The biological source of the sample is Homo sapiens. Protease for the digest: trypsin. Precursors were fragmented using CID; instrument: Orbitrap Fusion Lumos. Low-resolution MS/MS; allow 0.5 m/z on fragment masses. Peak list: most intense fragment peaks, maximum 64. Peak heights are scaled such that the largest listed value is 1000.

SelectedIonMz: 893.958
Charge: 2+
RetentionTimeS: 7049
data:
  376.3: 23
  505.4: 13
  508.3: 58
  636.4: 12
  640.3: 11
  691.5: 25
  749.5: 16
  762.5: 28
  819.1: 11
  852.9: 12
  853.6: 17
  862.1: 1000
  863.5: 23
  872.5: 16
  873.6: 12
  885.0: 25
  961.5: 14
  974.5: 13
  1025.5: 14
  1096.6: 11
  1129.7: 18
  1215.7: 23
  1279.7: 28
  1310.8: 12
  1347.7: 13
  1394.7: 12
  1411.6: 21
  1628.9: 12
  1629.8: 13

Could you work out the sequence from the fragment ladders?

Precursor at m/z 893.958 and 2+, hence neutral mass 1785.901 Da.

y series | from C-terminus | start H2O + H+ (19.018):
y1 376.3: +357.3 = K(+229.16)
y2 505.4: +129.1 = E
y3 691.5: +186.1 = W
y4 762.5: +71.0 = A
y ion 1279.7: +517.2 = a gap that fits C(+57.02) + K(+229.16) (order open)
Final y -> MH+: 507.2 = a gap that fits D + Y, or F + M, or M + M(+15.99), after taking off the terminal +229.16 (order open)

From the N-terminus, the b series, with one proton (1.007) as its origin:
b2 508.3: +507.3 = a gap that fits D + Y, or F + M, or M + M(+15.99), after taking off the terminal +229.16 (order open)
b3 636.4: +128.1 = Q
b4 749.5: +113.1 = L/I
b6 1025.5: +276.0 = a gap that fits E + F, or E + M(+15.99), or L/I + Y (order open)
b7 1096.6: +71.1 = A
b9 1411.6: +315.0 = a gap that fits E + W (order open)
Delta (MH+ - H2O - last b): 357.3 = K(+229.16)

So far the sequence reads <gap 507.3>QL<gap 276.0>AWEK[TMT6plex], with masses in place of the unread parts. Any L could be I.

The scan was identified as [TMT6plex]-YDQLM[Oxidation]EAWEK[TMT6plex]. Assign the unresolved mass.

[TMT6plex]-YD weighs 507.253, for the gap of 507.3.
M[Oxidation]E weighs 276.078, for the gap of 276.0.
Its calculated mass is 1785.901 Da, and the precursor gives 1785.901.

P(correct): 99%
Peak assignments: 376.3 -> y1 | 505.4 -> y2 | 508.3 -> b2 | 636.4 -> b3 | 691.5 -> y3 | 749.5 -> b4 | 762.5 -> y4 | 885.0 -> parent-H2O^2 | 1025.5 -> b6 | 1096.6 -> b7 | 1279.7 -> y8 | 1411.6 -> b9